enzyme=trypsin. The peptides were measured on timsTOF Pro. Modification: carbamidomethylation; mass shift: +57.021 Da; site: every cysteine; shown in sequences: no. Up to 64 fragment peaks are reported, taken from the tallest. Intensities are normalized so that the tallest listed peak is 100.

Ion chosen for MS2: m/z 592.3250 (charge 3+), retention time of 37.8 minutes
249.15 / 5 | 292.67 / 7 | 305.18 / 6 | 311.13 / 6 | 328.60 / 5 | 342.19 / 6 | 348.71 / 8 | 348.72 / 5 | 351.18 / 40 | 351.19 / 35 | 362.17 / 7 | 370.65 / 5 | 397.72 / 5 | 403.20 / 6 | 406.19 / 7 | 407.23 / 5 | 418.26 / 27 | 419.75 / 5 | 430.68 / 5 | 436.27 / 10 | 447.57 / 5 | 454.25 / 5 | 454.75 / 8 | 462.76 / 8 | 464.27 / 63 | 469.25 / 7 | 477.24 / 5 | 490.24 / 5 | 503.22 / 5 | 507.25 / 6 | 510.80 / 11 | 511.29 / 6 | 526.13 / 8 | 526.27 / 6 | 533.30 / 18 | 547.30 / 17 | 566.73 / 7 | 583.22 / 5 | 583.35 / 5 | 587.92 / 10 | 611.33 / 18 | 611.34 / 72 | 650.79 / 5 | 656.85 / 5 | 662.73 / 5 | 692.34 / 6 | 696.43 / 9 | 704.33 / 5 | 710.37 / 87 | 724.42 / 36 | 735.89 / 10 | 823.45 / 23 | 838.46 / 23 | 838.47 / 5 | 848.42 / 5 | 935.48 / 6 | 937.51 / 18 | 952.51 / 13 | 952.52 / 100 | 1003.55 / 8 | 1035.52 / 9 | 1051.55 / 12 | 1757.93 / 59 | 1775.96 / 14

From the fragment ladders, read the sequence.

The 3+ precursor ion, m/z 592.3250, has neutral mass 1773.953 Da.

y fragments, read from the C-terminus, starting with one water and one proton (19.018):
y(n) 305.18: +286.16 = a gap, left open
y(n) 418.26: +113.08 = L/I
y(n) 547.30: +129.04 = E
y(n) 710.37: +163.07 = Y
y(n) 823.45: +113.08 = L/I
y(n) 937.51: +114.06 = N
y(n) 1051.55: +114.04 = N
Gap from the last y ion to MH+: 723.41 = a gap, left open

b-ion ladder, read starting at the N-terminus, from a single proton (1.007):
b(n) 351.19: +350.18 = a gap, left open
b(n) 464.27: +113.08 = L/I
b(n) 611.34: +147.07 = F
b(n) 724.42: +113.08 = L/I
b(n) 838.47: +114.05 = N
b(n) 952.51: +114.04 = N

Sequence with mass gaps: [350.18 Da]LFLNNLYEL[286.16 Da]. L is written for L/I.

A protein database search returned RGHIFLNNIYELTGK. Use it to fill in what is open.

RGH weighs 350.181, for the gap of 350.18.
TGK weighs 286.164, for the gap of 286.16.
Whole peptide: calculated 1773.953 Da, measured 1773.953.

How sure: 99%
Fragment ions:
- y3, 305.18
- b3, 351.19
- IYE internal, 406.19
- y4, 418.26
- b4, 464.27
- y8²⁺, 469.25
- y9²⁺, 526.27
- b9²⁺, 533.30
- y5, 547.30
- a5, 583.35
- b5, 611.34
- y6, 710.37
- b6, 724.42
- b12²⁺, 735.89
- y7, 823.45
- b7, 838.47
- b8-NH3, 935.48
- y8, 937.51
- b8, 952.51
- y9, 1051.55